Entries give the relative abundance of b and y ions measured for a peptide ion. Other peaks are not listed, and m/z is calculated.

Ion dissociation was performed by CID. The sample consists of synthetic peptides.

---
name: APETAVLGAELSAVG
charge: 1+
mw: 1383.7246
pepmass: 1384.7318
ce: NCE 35
mz_array: [682.377,739.398,810.436,939.478,1052.562,1139.594,1210.631,1309.700]
intensity_array: [4,4,2,12,19,10,31,100]
ion: ["b7","b8","b9","b10","b11","b12","b13","b14"]

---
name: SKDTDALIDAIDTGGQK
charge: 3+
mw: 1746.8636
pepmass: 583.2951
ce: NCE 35
mz_array: [216.134,331.161,332.193,359.690,366.182,389.214,395.209,422.724,432.209,452.722,480.238,490.262,509.264,515.756,547.236,565.806,572.298,601.325,605.289,618.273,629.812,680.336,708.846,718.373,731.357,737.357,766.876,789.410,801.386,844.441,904.437,959.468,1017.521,1030.505]
intensity_array: [5,1,9,12,5,22,9,32,3,19,29,25,17,95,6,9,47,1,100,8,32,16,13,64,42,4,10,16,25,21,38,8,4,21]
ion: ["b2","b3","y3","y7²⁺","b7²⁺","y4","y8²⁺","b8²⁺","b4","y9²⁺","b9²⁺","y5","y10²⁺","b10²⁺","b5","y11²⁺","b11²⁺","y12²⁺","y6","b6","b12²⁺","b13²⁺","b14²⁺","y7","b7","b15²⁺","y15²⁺","y8","b16²⁺","b8","y9","b9","y10","b10"]

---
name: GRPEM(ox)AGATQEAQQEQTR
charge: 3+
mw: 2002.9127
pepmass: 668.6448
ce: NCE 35
mz_array: [214.130,276.167,311.183,331.167,358.163,393.682,395.196,404.225,430.715,440.225,444.206,495.236,508.235,533.268,559.265,572.756,587.261,608.275,609.789,645.308,658.298,661.326,709.337,715.319,736.333,782.855,786.356,789.385,800.855,847.376,860.422,864.884,887.404,895.902,915.408,973.953,989.465,1015.463,1117.523,1144.505,1215.542]
intensity_array: [2,23,2,2,4,8,10,21,8,2,23,10,35,58,15,75,13,100,35,6,13,44,2,8,62,10,27,50,29,4,54,58,21,21,48,4,19,10,8,10,4]
ion: ["b2","y2","b3","y5²⁺","b7²⁺","b8²⁺","y6²⁺","y3","y7²⁺","b4","b9²⁺","y8²⁺","b10²⁺","y4","y9²⁺","b11²⁺","b5","b12²⁺","y10²⁺","y11²⁺","b6","y5","y13²⁺","b7","b14²⁺","y14²⁺","b8","y6","b15²⁺","y15²⁺","y7","b16²⁺","b9","y16²⁺","b17²⁺","y17²⁺","y8","b10","y9","b11","b12"]

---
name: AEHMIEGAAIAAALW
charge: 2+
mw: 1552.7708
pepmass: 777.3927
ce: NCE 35
mz_array: [318.181,389.218,460.255,469.186,512.250,531.293,547.769,582.270,583.287,618.806,644.377,675.348,677.353,711.313,715.414,741.874,768.334,839.372,843.472,910.409,972.515,1023.493,1094.530,1165.567,1236.604,1349.688]
intensity_array: [15,4,4,2,5,13,20,8,75,100,6,48,5,9,5,1,3,11,2,16,4,36,18,25,44,8]
ion: ["y2","y3","y4","b4","b10²⁺","y5","b11²⁺","b5","b12²⁺","b13²⁺","y6","b14²⁺","y13²⁺","b6","y7","y14²⁺","b7","b8","y9","b9","y10","b10","b11","b12","b13","b14"]

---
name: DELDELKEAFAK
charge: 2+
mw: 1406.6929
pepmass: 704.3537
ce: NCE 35
mz_array: [218.150,245.077,358.161,365.218,403.742,436.255,468.263,473.188,486.730,522.248,525.777,565.298,582.319,602.230,646.840,693.393,715.314,806.477,843.409,935.520,972.452,1043.489,1050.547,1163.631,1190.558,1261.595]
intensity_array: [5,24,13,10,2,21,6,9,1,2,22,30,100,11,68,34,8,38,2,33,16,13,47,14,10,12]
ion: ["y2","b2","b3","y3","y7²⁺","y4","y8²⁺","b4","b8²⁺","b9²⁺","y9²⁺","y5","y10²⁺","b5","y11²⁺","y6","b6","y7","b7","y8","b8","b9","y9","y10","b10","b11"]